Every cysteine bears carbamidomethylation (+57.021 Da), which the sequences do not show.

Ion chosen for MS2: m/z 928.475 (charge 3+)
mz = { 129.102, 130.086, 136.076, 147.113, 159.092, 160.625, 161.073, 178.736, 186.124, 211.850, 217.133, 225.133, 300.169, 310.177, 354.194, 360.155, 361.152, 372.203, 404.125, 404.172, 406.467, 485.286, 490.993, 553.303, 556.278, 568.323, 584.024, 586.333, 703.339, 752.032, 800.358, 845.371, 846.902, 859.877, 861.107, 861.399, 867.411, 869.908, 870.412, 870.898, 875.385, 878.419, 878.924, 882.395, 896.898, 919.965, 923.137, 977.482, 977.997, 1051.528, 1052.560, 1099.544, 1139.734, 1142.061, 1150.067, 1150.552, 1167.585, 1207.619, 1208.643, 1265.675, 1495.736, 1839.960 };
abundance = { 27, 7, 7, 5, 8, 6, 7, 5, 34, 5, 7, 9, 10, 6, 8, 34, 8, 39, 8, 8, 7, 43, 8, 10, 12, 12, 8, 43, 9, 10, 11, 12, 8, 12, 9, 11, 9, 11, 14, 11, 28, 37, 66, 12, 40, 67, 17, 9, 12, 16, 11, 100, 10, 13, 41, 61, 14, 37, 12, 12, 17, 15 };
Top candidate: GKWLTPFDPVFTEVDTFHLDKYK - firm, 99%
Molecular formula: C134H191N29O36 | Monoisotopic mass: 2782.4007 Da | Share of listed intensity explained: 46% | Bond coverage: 10 of 22 | From protein: Protein Z-dependent protease inhibitor (SERPINA10, Q9UK55) | Position in protein: 240-262 | Species: Homo sapiens
Assignments: 129.102 y1-H2O; 130.086 y1-NH3; 136.076 immonium Y; 147.113 y1; 159.092 immonium W; 186.124 b2; 300.169 int WL; 310.177 y2; 354.194 b3-H2O; 360.155 int PFD; 372.203 b3; 485.286 b4; 553.303 y4; 556.278 int PFDPV; 568.323 b5-H2O; 586.333 b5; 919.965 y15++; 977.482 y16++; 1099.544 y18++; 1150.067 y19++; 1495.736 y12

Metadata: The origin of the sample is Homo sapiens. The digesting enzyme was trypsin. These are HCD spectra.